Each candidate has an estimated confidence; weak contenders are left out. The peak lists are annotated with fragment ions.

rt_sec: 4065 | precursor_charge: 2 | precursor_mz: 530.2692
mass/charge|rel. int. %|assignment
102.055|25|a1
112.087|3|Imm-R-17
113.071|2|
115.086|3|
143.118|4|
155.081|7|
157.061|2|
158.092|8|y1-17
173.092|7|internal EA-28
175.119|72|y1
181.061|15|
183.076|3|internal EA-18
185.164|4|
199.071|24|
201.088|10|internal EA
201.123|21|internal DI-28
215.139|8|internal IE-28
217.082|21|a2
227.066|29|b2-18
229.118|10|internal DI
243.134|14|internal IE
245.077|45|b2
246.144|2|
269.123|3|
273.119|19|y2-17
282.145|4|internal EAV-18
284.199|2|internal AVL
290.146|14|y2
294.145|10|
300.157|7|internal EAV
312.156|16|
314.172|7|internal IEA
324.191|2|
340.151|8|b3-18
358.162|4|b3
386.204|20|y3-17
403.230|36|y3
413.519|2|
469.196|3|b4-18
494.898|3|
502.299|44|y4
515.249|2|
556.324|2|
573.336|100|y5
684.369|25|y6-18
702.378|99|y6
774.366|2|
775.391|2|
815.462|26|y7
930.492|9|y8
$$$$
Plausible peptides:
* EDIEAVLDR (very high)
Molecular formula: C44H74N12O18 | Backbone bonds with an ion: 8 of 8 | Species: Haloferax volcanii | Neutral mass: 1058.524 Da | Residues whose order the peaks leave open: none

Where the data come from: The sample was taken from Haloferax volcanii. Recorded for this sample: material: cytoplasmic extract, nickel affinity eluate; extract: His6-tag co-affinity isolation, tryptic digest. Protease for the digest: trypsin. Acquired on LTQ Orbitrap Velos with HCD.